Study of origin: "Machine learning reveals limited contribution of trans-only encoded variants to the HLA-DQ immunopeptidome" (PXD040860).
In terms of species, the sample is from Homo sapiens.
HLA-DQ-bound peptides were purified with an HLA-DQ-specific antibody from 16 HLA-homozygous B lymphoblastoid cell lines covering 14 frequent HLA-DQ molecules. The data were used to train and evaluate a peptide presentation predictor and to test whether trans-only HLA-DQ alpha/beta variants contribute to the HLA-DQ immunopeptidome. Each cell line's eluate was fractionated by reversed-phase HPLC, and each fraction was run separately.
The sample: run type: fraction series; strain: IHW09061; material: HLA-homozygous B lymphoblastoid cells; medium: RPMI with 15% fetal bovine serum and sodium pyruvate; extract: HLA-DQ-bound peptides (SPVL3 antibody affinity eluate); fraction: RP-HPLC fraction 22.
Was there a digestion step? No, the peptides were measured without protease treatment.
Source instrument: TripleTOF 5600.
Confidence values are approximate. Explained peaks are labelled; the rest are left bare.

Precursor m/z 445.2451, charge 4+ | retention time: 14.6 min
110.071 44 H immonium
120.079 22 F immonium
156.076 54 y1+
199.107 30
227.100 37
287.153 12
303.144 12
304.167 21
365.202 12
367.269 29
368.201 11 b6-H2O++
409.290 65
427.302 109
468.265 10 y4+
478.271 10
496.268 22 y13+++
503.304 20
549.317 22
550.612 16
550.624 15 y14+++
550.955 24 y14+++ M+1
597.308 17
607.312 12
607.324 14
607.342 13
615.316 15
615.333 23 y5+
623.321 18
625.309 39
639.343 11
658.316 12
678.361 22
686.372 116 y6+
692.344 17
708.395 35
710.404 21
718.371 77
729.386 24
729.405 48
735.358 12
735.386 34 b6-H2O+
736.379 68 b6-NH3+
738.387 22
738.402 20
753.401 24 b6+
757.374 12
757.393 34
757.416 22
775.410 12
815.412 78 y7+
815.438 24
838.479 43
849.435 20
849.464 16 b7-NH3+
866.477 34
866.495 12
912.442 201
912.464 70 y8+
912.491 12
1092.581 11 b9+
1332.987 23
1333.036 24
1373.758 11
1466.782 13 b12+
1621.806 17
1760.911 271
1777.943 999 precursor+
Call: KYRGFTIPEAFRGVH
Match probability: 99%
Formula: C83H124N24O20
Error: +5.0 ppm
Share of listed intensity explained: 51%
Bond coverage: 10 of 14
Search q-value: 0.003
Organism: Homo sapiens
Order taken from the database: R3-T6, G13-V14